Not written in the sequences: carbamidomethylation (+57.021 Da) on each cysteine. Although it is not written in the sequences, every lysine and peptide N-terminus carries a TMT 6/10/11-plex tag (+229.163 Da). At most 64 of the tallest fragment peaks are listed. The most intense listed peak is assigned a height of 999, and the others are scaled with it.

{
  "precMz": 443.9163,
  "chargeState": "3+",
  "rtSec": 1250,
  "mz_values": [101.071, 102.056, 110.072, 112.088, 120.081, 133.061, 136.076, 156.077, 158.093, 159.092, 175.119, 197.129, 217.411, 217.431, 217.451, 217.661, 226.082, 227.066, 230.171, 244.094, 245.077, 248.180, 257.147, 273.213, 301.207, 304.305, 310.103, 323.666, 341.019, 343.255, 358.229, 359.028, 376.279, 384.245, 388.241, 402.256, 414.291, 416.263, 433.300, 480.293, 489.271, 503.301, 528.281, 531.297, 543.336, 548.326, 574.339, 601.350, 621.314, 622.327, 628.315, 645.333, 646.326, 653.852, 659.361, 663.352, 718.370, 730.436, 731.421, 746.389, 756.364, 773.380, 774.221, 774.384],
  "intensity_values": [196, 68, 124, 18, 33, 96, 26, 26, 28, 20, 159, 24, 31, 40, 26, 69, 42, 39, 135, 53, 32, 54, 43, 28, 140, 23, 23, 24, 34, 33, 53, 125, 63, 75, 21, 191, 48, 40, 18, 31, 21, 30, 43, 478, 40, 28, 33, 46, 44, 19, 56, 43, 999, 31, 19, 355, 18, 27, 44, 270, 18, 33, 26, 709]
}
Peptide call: LAEQQDLQR (probable, 95%)
Modified residues: only the fixed ones | Molecular formula: C53[13C]4H97N16[15N]O19 | Mass error: +1.5 ppm | Backbone bonds with an ion: 5 of 8 | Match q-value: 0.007 | Taxon: Rattus norvegicus
Ions assigned: 175.119 is y1; 416.263 is y3; 343.255 is b1; 414.291 is b2; 543.336 is b3; 158.093 is y1-NH3; 257.147 is y4-H2O(2+); 101.071 is imm. Q; 102.056 is imm. E; 112.088 is imm. R-NH3; 230.171 is intact tag

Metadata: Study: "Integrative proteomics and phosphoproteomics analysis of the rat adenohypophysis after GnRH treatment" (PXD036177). The analysed material came from Rattus norvegicus. The sample: material: adenohypophysis; multiplexed conditions: negative control and GnRH (gonadorelin) treated. Protease used: trypsin. The spectra come from Q Exactive HF, and fragmentation was by HCD.